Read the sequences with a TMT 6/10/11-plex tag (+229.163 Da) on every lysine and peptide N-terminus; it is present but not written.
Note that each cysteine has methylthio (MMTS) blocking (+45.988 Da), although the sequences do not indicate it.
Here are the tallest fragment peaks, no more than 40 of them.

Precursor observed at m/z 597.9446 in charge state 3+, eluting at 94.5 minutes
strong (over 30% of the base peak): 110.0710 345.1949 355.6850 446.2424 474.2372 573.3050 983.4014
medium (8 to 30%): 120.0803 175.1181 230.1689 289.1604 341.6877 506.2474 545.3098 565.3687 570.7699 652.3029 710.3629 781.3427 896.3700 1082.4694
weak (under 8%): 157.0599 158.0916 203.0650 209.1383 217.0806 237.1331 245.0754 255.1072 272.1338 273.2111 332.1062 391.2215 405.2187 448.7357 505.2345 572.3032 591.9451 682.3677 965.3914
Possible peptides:
1) DEVHVSDEFSENR, 0.99
Modified residues: only the fixed ones
Formula: C72[13C]4H115N20[15N]O29
Precursor mass error: -8.6 ppm
Bond coverage: 11 of 12
Protein match: Reticulon-4 (Rtn4, Q9JK11)
Residues: 901-913
Neutral mass: 1790.812 Da
Labelled peaks: 175.1181 y1+ | 289.1604 y2+ | 505.2345 y4+ | 652.3029 y5+ | 781.3427 y6+ | 896.3700 y7+ | 983.4014 y8+ | 1082.4694 y9+ | 345.1949 b1+ | 474.2372 b2+ | 573.3050 b3+ | 710.3629 b4+ | 355.6850 b4++ | 405.2187 b5++ | 448.7357 b6++ | 506.2474 b7++ | 570.7699 b8++ | 158.0916 y1-NH3+ | 272.1338 y2-NH3+ | 965.3914 y8-H2O+ | 446.2424 a2+ | 545.3098 a3+ | 682.3677 a4+ | 591.9451 precursor-H2O+++ | 203.0650 int(SD) | 209.1383 int(VH-CO) | 217.0806 int(SE) | 237.1331 int(VH) | 245.0754 int(DE) | 332.1062 int(SDE) | 110.0710 imm H | 120.0803 imm F | 230.1689 intact tag

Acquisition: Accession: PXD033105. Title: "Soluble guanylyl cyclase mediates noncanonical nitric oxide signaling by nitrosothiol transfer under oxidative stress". Organisms in this study: Mus musculus and Rattus norvegicus. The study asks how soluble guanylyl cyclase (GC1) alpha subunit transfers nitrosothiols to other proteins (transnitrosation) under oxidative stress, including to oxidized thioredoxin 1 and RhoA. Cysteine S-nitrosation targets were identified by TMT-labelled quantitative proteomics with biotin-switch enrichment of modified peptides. Proteins were subjected to digestion with trypsin. Acquisition instrument: Q Exactive HF.